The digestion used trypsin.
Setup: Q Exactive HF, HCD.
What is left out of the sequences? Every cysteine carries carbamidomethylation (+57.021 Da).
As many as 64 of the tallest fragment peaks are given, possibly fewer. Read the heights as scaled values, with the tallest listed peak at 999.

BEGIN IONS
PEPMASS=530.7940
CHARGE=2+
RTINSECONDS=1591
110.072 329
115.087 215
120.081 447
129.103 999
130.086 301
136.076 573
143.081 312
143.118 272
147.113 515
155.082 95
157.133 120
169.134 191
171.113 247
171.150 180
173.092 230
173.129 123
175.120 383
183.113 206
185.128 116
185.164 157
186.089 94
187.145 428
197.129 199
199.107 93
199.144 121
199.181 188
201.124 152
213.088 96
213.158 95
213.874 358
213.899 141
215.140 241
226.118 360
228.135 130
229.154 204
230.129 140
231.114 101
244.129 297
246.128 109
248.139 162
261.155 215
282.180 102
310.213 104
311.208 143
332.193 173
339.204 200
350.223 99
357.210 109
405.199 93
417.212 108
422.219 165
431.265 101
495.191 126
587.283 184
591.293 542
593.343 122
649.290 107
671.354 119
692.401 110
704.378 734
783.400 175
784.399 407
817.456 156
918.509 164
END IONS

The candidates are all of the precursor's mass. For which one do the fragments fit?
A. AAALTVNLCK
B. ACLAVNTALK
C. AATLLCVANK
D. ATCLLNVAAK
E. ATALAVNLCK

The answer is AATLLCVANK, option C. Per candidate, the matched b and y ions number 3 for A, 1 for B, 11 for C, 2 for D and 6 for E.

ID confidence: 99%
Assignments:
129.103,y1-H2O+
704.378,y6+
591.293,y5+
147.113,y1+
226.118,b3-H2O+
143.081,b2+
130.086,y1-NH3+
244.129,b3+
115.087,a2+
261.155,y2+
339.204,b4-H2O+
332.193,y3+
918.509,y8+
817.456,y7+
357.210,b4+
431.265,y4+